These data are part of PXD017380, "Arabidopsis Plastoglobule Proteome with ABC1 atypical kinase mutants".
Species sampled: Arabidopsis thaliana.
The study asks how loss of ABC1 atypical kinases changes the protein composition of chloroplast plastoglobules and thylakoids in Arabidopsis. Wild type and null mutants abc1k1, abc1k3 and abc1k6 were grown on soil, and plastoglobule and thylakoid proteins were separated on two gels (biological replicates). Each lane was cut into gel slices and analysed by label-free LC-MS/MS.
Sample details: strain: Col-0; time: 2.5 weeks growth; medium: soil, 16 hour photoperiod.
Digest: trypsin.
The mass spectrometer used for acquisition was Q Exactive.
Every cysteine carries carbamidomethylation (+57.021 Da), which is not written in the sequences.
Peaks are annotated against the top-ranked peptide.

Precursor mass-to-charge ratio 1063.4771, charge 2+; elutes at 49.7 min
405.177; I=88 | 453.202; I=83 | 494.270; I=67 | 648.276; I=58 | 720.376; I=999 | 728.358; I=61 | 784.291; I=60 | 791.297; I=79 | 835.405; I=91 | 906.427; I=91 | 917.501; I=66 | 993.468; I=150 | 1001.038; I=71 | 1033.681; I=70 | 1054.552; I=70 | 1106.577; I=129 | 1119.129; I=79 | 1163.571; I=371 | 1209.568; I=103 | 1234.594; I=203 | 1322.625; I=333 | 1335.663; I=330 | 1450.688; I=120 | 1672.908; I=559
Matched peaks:
- 494.270: y4
- 720.376: y6
- 791.297: b7
- 835.405: y7
- 906.427: y8
- 993.468: y9
- 1163.571: y11
- 1234.594: y12
- 1335.663: y13
- 1450.688: y14
Best candidate: PGDYGWDTAGLSADPETFAR
Chance of being right: 0.90
Not ruled out: none close
PTMs: none
Theoretical neutral mass: 2124.9389 Da
Precursor error: +0.4 ppm
Neutral mass: 2124.940 Da
Peptide ends: one end was not made by the enzyme
Residues the ladder does not order: P1-W6, G10-L11, P15-E16, T17-R20